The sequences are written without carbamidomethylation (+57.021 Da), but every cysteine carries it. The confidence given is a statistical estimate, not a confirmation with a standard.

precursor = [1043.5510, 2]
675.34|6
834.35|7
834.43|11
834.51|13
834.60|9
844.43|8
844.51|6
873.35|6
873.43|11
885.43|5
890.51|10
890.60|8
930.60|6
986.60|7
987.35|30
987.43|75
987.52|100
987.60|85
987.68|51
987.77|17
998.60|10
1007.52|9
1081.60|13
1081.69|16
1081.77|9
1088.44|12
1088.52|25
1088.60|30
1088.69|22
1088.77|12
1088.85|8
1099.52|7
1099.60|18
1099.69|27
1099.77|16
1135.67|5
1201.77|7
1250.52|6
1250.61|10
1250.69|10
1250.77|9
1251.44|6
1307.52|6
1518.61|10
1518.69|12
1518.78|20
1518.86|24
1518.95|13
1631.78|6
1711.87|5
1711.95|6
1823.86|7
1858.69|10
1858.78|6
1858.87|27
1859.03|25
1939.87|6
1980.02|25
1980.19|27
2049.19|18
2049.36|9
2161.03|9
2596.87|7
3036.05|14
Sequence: EVIIISDDLTPSQTAQLN[+0.9840]K, favoured; EVIIISDDLTPSQTAQ[+0.9840]LNK, outside chance
The fragments leave the site open.
Source protein: Phosphoenolpyruvate-protein phosphotransferase (ptsI, A0AAE2EHF9)
Measured neutral mass: 2085.087 Da
What each peak is for the first candidate: 675.34 -> y6 | 873.43 -> y8-NH3 or y16^2+ | 885.43 -> b8 | 890.51 -> y8 | 987.52 -> y9 | 998.60 -> b9 | 1081.69 -> b10-H2O | 1088.60 -> y10 | 1099.69 -> b10 | 1201.77 -> y11 | 1518.86 -> y14 | 1631.78 -> y15 | 1711.95 -> b16 | 1939.87 -> b18

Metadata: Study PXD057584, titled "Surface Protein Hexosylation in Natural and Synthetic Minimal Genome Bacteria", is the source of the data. Organisms in this study: Mycoplasmoides genitalium G37 and Mycoplasma mycoides subsp. capri str. GM12. Sample conditions: strain: JCVI-Syn3A; material: membrane-enriched cell fraction; genotype: synthetic minimal genome; medium: SP4 medium with 3 mg/mL maltose; time: stationary phase; extract: trypsin/Lys-C digest, C18 cleanup. The digestion used trypsin. The peptides were measured on LTQ Orbitrap Velos Pro. Fragment masses are of low resolution, good to about 0.5 m/z.